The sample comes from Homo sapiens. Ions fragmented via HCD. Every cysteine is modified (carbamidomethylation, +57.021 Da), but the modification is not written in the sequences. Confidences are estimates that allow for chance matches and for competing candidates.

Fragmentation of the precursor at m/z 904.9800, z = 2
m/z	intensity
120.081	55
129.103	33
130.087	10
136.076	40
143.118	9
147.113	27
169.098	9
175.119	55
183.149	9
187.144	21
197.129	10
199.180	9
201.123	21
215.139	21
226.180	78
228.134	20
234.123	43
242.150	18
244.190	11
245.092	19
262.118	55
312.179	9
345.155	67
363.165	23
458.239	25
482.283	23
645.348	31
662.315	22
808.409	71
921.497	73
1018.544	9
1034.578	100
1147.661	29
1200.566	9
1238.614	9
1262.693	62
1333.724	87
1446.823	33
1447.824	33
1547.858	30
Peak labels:
120.081 → immonium F
136.076 → immonium Y
175.119 → y1
187.144 → int TL-CO
197.129 → int TL-H2O
215.139 → int TL
234.123 → a2
245.092 → b2-NH3
262.118 → b2
312.179 → y2
345.155 → b3-H2O
363.165 → b3
458.239 → b4-H2O
482.283 → y4
645.348 → y5
662.315 → b6
808.409 → y6
921.497 → y7
1034.578 → y8
1147.661 → y9
1262.693 → y10
1333.724 → y11
1446.823 → y12
1447.824 → y12 M+1
1547.858 → y13
Proposed peptide: NFTLADILLYYGLHR
Conf.: 0.90
Other possibilities: n/a
Mods: none; Formula: C86H129N21O22; Theoretical neutral mass: 1807.9621 Da; Mass error: -9.2 ppm; Cleavages seen: 12 of 14